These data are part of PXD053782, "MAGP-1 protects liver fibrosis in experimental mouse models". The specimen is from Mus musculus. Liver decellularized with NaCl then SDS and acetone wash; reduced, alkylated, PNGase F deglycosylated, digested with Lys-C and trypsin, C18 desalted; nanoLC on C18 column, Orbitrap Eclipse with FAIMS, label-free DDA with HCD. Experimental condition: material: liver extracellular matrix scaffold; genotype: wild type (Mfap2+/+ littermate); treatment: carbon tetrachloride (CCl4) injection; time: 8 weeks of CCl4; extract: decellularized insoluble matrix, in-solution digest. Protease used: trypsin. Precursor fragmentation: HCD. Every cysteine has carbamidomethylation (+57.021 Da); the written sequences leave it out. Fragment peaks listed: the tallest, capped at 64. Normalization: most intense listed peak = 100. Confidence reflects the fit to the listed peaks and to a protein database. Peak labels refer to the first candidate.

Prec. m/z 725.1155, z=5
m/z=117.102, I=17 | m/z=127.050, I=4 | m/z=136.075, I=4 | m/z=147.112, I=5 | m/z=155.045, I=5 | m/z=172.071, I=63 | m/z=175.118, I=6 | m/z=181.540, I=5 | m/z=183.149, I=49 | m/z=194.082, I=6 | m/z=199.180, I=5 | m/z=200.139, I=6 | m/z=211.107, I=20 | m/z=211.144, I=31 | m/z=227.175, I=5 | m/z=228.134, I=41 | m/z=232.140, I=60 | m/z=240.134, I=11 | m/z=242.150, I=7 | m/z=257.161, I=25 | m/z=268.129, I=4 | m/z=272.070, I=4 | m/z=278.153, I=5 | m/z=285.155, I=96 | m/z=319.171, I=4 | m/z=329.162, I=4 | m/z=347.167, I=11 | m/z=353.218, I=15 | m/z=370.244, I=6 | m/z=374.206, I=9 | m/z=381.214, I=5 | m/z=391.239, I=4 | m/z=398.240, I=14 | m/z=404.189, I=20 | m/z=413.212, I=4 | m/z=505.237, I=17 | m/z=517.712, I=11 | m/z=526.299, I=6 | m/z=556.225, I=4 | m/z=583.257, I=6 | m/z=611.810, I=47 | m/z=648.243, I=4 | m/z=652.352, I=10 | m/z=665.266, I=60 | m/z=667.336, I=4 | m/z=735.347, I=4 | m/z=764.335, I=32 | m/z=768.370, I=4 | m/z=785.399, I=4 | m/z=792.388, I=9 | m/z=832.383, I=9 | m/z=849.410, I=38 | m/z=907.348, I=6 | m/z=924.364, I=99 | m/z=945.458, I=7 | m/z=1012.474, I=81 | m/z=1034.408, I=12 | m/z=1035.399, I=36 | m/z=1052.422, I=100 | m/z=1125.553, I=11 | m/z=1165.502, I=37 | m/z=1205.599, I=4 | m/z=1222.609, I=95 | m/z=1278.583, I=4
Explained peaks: 175.118 is y1 +R, 232.140 is y2 +G, 319.171 is y3 +S, 278.153 is y5^2+ +HV, 652.352 is y6 +P, 136.075 is Imm-Y
Peptide: ACACNPYGTVQQQSSCNPVTGQCQCLPHVSGR (prob. 0.60)
Likely co-fragmented peptide: VQPIYGGTNEIMK [z=2] - 147.112 is y1, 228.134 is b2, 391.239 is y3, 792.388 is y7, 849.410 is y8, 1012.474 is y9, 1125.553 is y10, 1222.609 is y11